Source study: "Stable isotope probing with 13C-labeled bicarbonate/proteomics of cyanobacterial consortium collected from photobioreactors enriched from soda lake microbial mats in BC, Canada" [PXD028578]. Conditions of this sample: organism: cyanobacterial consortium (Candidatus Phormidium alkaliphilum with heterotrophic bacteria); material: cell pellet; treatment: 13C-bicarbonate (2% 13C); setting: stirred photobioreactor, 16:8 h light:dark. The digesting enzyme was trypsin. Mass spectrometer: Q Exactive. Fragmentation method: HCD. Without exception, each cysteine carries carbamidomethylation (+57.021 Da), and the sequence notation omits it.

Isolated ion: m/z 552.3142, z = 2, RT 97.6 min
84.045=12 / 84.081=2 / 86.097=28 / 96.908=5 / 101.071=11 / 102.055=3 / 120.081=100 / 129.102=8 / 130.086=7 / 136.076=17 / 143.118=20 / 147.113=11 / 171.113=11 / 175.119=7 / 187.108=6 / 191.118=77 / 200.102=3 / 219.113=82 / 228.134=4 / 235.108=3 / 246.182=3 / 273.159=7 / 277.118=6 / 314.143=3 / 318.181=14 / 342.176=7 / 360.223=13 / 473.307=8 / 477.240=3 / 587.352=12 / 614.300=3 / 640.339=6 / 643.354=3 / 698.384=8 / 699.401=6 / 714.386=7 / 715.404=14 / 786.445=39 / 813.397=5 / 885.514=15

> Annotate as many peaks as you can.
y1 (147.113); y2 (246.182); y3 (360.223); y4 (473.307); y5 (587.352); y6 (715.404); y7 (786.445); y8 (885.514); b2 (219.113); b3 (318.181); y1-H2O (129.102); y1-NH3 (130.086); y6-NH3 (698.384); a2 (191.118); int. AV-CO (143.118); int. AV (171.113); int. AQ (200.102); int. NL (228.134); int. AQN (314.143); int. NLN (342.176); imm. Q-NH3 (84.045); imm. K-NH3 (84.081); imm. L/I (86.097); imm. Q (101.071); imm. F (120.081)

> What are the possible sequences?
FAVAQNLNVK
P(correct): 99%

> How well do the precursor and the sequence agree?
The calculated m/z is 552.3140, so the error is +0.3 ppm.

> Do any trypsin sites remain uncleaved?
Count: 0.